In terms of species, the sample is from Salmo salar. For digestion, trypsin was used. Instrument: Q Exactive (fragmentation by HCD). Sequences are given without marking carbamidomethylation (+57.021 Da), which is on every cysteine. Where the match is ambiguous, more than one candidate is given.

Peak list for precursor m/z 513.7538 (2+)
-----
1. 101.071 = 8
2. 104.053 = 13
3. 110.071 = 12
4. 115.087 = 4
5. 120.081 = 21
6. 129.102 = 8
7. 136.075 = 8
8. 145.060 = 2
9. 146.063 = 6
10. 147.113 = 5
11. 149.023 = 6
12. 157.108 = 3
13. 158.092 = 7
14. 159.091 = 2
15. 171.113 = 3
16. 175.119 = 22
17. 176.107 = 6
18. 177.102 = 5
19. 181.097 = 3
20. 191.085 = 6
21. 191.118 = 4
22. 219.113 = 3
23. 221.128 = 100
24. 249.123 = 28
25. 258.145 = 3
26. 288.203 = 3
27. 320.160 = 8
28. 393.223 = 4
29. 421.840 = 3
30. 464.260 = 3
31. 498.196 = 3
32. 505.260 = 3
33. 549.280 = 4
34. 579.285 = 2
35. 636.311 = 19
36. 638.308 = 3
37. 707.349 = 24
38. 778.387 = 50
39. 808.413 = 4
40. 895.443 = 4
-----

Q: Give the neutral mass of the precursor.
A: From (m/z − 1.00728) × 2 we get 1025.493 Da.

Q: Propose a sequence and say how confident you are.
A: TFAASTCIR (almost certain, 99%)

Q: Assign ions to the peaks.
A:
120.081  imm. F
157.108  y1-H2O
158.092  y1-NH3
175.119  y1
191.118  internal FA-CO
219.113  internal FA
221.128  a2
249.123  b2
288.203  y2
320.160  b3
549.280  y4
636.311  y5
707.349  y6
778.387  y7

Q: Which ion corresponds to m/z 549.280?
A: What appears at m/z 549.280 is y4, namely the last 4 residues (TCIR), charge 1+.

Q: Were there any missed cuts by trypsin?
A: No missed sites.